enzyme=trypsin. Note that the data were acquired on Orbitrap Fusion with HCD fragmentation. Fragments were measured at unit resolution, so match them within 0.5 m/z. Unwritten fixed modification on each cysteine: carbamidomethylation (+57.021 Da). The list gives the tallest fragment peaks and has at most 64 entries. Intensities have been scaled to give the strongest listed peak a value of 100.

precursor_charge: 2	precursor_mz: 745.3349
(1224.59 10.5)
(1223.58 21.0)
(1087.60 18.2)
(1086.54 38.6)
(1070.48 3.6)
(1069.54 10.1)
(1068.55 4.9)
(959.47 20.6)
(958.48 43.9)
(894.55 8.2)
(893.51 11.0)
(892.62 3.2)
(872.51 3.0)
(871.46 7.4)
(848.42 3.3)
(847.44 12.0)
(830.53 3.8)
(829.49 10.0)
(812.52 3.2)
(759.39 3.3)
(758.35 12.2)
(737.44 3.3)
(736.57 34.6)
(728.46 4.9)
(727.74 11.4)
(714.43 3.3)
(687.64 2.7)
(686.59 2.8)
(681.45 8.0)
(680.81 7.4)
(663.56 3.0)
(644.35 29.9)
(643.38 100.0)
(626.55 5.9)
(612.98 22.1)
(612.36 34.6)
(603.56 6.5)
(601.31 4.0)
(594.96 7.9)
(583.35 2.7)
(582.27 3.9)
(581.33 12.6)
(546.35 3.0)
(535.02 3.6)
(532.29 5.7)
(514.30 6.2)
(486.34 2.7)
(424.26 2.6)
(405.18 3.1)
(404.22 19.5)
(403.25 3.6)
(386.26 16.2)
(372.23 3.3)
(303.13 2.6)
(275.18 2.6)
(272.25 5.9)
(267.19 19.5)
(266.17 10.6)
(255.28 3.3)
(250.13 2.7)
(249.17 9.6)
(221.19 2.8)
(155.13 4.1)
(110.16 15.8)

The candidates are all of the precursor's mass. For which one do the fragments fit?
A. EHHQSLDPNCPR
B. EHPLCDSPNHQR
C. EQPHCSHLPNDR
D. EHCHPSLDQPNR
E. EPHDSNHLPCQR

Best fit: A
The number of matched b and y ions is 15 for A, 5 for B, 3 for C, 9 for D and 3 for E.

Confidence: high, 99%
Assignments: y5 at 643.38 | y8 at 958.48 | y9 at 1086.54 | y10 2+ at 612.36 | p-H2O 2+ at 736.57 | y5 M+1 at 644.35 | y10 at 1223.58 | y8 M+1 at 959.47 | b3 at 404.22 | b2 at 267.19 | y9 M+1 at 1087.60 | b3-H2O at 386.26 | imm H at 110.16 | y6 at 758.35 | b7 at 847.44 | y10 M+1 at 1224.59 | y9-NH3 at 1069.54 | b7-H2O at 829.49 | b2-H2O at 249.17 | y7 at 871.46 | y11 2+ at 680.81 | b4-H2O at 514.30 | y2 at 272.25 | b4 at 532.29 | y9-H2O at 1068.55 | b5-H2O at 601.31 | y9-NH3 M+1 at 1070.48 | b6-H2O at 714.43 | y6 M+1 at 759.39 | b7 M+1 at 848.42 | y2-NH3 at 255.28 | b3 M+1 at 405.18 | y7 M+1 at 872.51 | y4 at 546.35